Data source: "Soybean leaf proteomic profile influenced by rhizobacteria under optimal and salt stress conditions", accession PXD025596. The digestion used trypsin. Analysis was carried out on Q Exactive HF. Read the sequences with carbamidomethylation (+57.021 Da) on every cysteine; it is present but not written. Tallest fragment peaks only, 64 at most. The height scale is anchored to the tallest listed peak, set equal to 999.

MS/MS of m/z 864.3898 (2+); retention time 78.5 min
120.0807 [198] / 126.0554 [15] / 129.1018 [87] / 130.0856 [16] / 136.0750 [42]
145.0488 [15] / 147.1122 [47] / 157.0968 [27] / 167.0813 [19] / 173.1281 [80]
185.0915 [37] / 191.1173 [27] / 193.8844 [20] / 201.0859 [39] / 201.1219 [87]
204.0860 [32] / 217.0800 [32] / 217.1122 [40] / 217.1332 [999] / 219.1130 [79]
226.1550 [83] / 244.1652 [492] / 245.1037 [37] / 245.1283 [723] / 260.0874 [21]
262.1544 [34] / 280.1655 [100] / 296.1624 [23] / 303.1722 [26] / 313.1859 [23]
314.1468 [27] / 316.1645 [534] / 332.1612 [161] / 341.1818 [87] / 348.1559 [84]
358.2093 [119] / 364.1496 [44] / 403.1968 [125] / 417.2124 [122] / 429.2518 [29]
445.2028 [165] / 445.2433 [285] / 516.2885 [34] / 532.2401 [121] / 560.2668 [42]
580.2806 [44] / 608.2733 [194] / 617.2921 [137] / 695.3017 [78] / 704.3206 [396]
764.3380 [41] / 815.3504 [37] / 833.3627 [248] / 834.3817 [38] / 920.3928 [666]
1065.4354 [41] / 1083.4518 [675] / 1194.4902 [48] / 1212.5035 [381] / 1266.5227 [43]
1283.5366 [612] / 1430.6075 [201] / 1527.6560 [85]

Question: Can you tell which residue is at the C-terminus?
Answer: Lysine, written K.

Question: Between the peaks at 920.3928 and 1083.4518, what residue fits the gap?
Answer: It works out to 163.0590, which fits tyrosine (Y) (residue mass 163.0633).

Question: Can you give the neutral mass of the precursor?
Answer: 1726.765 Da, from (m/z − 1.00728) × 2.

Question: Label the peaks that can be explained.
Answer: y(1) = 147.1122 | y(2) = 244.1652 | y(3) = 358.2093 | y(5) = 560.2668 | y(6) = 617.2921 | y(7) = 704.3206 | y(8) = 833.3627 | y(9) = 920.3928 | y(10) = 1083.4518 | y(11) = 1212.5035 | y(13) = 1430.6075 | y(14) = 1527.6560 | y(14) 2+ = 764.3380 | b(2) = 201.1219 | b(4) = 445.2433 | b(5) = 516.2885 | b(12) = 1283.5366 | y(1)-H2O = 129.1018 | y(1)-NH3 = 130.0856 | y(2)-H2O = 226.1550 | y(3)-NH3 = 341.1818 | y(8)-H2O = 815.3504 | y(10)-H2O = 1065.4354 | y(11)-H2O = 1194.4902 | y(12)-NH3 = 1266.5227 | b(3)-H2O = 280.1655 | a(2) = 173.1281 | internal SP-CO = 157.0968 | internal SP-H2O = 167.0813 | internal SP = 185.0915 | internal FA-CO = 191.1173 | internal AE = 201.0859 | internal SE = 217.0800 | internal PF-CO = 217.1332 | internal FA = 219.1130 | internal PF = 245.1283 | internal SGD = 260.0874 | internal SPF-H2O = 314.1468 | internal PFA = 316.1645 | internal SPF = 332.1612 | internal FAE = 348.1559 | internal AEY = 364.1496 | internal SPFA = 403.1968 | internal PFAEY = 608.2733 | internal PFAEYS = 695.3017 | imm F = 120.0807 | imm Y = 136.0750

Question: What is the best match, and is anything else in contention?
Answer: LSPFAEYSESGDSNPK (prob. 0.99)